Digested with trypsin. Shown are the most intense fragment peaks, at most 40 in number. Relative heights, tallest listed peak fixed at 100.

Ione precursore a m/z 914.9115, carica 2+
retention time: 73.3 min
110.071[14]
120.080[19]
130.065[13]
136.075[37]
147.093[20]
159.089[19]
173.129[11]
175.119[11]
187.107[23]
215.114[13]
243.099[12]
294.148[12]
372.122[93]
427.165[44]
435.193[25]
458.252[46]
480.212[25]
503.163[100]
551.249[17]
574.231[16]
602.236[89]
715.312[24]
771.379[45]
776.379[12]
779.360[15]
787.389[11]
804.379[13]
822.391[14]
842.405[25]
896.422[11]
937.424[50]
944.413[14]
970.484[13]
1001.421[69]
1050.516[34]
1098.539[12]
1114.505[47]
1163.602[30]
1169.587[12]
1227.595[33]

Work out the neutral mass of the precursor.
By the relation M = (m/z − 1.00728) × 2, M is 1827.808 Da.

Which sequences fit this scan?
(-17.03)-QMEMVILGTEYAGEM(+15.99)K
Assignment confidence: confident, 99%

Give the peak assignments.
503.163,b4
372.122,b3
602.236,b5
1001.421,y9
937.424,y9-CH4SO
1114.505,y10
136.075,imm Y
1050.516,y10-CH4SO
1227.595,y11
480.212,y4
715.312,b6
551.249,y5
779.360,y7-CH4SO
944.413,y8
294.148,y2